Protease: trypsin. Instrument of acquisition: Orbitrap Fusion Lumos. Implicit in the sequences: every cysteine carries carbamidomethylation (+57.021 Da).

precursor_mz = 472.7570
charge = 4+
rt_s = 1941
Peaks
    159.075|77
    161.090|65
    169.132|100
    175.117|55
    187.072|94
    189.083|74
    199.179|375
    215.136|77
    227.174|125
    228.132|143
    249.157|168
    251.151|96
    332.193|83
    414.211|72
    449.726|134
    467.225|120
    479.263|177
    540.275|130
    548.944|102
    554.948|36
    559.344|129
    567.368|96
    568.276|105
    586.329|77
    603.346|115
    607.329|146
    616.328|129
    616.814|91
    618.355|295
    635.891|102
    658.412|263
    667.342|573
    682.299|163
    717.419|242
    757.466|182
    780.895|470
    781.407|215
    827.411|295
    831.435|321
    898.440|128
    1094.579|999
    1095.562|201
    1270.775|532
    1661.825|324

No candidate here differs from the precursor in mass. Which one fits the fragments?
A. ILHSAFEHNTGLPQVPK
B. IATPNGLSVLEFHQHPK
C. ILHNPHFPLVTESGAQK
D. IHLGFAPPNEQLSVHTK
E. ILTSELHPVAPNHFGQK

Answer: E, ILTSELHPVAPNHFGQK. Per candidate, the matched b and y ions number 3 for A, 0 for B, 3 for C, 1 for D and 12 for E.

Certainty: near certain, 99%
Labelled peaks:
mz,ion
332.193,y3
479.263,y4
616.328,y5
827.411,y7
414.211,y7++
898.440,y8
449.726,y8++
1094.579,y10
780.895,y14++
1661.825,y15
831.435,y15++
227.174,b2
199.179,a2
215.136,internal LT
251.151,internal LH
467.225,internal SELH